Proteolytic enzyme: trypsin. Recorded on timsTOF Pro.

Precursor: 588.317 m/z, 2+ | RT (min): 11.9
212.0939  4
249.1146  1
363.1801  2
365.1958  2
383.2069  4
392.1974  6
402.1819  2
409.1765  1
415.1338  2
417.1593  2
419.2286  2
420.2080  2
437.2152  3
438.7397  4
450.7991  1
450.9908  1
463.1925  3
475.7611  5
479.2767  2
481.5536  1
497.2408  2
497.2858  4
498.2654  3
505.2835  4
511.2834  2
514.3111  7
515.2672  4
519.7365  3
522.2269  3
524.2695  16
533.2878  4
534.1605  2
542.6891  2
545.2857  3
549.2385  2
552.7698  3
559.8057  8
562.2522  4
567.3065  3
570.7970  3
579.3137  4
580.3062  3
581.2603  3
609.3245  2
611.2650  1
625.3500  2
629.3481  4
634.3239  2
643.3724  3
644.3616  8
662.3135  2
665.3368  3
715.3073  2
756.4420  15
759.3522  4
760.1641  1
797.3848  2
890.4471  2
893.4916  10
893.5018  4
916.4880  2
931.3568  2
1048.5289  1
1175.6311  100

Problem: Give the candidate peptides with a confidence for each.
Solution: GPAGHIEPNRK
ID confidence: confident
Other contenders: nothing close

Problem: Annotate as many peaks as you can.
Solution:
363.1801 int PAGH
402.1819 b5-18
437.2152 b9^2
438.7397 y7-17^2
475.7611 y8^2
497.2858 y4-17
511.2834 y9^2
514.3111 y4
515.2672 b10^2
533.2878 b6
559.8057 y10^2
579.3137 parent-18^2
625.3500 y5-18
662.3135 b7
756.4420 y6
893.4916 y7
1175.6311 parent